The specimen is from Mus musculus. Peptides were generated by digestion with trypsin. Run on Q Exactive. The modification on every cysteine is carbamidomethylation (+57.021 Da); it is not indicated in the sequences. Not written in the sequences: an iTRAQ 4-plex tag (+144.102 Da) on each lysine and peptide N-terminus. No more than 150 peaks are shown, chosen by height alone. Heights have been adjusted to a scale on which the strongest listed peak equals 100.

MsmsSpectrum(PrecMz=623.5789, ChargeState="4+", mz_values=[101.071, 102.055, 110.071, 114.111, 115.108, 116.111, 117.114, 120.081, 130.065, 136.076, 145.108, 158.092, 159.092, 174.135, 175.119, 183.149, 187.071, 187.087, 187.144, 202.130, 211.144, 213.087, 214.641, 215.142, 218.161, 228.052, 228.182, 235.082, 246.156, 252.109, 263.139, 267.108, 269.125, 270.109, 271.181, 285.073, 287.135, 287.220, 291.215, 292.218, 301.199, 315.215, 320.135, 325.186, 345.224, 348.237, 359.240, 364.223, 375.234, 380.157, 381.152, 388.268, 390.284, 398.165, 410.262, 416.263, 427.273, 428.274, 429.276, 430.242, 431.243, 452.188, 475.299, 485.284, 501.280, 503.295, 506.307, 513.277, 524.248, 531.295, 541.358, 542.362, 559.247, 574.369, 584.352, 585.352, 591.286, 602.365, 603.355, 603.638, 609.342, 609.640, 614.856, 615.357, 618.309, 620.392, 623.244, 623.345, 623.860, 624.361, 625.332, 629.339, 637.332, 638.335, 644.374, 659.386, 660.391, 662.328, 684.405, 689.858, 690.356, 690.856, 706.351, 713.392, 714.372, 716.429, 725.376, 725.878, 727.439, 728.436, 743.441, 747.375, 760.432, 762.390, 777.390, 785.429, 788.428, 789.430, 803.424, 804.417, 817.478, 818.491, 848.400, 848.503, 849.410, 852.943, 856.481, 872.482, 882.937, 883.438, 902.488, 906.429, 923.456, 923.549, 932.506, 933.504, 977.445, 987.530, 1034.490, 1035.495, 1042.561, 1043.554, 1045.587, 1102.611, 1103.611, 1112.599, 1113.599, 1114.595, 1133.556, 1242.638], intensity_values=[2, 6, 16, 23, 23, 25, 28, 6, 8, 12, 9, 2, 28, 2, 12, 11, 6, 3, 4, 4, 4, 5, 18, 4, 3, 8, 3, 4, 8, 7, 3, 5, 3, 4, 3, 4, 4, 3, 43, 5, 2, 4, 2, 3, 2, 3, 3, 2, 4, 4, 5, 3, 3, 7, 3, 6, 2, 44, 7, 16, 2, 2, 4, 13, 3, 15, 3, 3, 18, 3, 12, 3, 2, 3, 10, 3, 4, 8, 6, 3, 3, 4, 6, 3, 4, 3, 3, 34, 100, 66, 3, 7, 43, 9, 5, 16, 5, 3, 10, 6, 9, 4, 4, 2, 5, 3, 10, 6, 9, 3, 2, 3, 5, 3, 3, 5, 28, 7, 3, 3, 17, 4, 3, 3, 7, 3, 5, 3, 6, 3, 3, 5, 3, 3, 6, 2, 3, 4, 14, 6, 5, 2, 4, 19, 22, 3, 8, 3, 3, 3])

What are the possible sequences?
  TLGSVGEPINHEAWEWLHK, 99%

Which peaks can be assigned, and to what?
291.22 [y1+], 428.27 [y2+], 214.64 [y2++], 541.36 [y3+], 271.18 [y3++], 727.44 [y4+], 364.22 [y4++], 856.48 [y5+], 1042.56 [y6+], 1113.60 [y7+], 1242.64 [y8+], 690.36 [y9++], 747.38 [y10++], 246.16 [b1+], 359.24 [b2+], 416.26 [b3+], 503.30 [b4+], 602.37 [b5+], 659.39 [b6+], 788.43 [b7+], 1112.60 [b10+], 625.33 [b11++], 689.86 [b12++], 725.38 [b13++], 882.94 [b15++], 410.26 [y2-H2O+], 485.28 [b4-H2O+], 584.35 [b5-H2O+], 218.16 [a1+], 388.27 [a3+], 475.30 [a4+], 574.37 [a5+], 760.43 [a7+], 183.15 [internal-PI-CO], 187.07 [internal-GE], 211.14 [internal-PI], 252.11 [internal-NH], 267.11 [internal-HE], 325.19 [internal-PIN], 381.15 [internal-NHE], 452.19 [internal-NHEA], 591.29 [internal-PINHE], 662.33 [internal-PINHEA], 102.06 [immonium E], 110.07 [immonium H], 159.09 [immonium W], 145.11 [intact tag], 114.11 [reporter], 115.11 [reporter], 116.11 [reporter], 117.11 [reporter], 215.14 [y2++ isotope], 292.22 [y1+ isotope], 429.28 [y2+ isotope], 542.36 [y3+ isotope], 585.35 [b5-H2O+ isotope], 660.39 [b6+ isotope], 690.86 [y9++ isotope], 725.88 [b13++ isotope], 728.44 [y4+ isotope], 789.43 [b7+ isotope], 883.44 [b15++ isotope], 1114.60 [y7+ isotope]

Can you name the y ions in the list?
y1, y2, y3, y4, y5, y6, y7, y8, y9 and y10.

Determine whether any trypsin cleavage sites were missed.
No missed sites.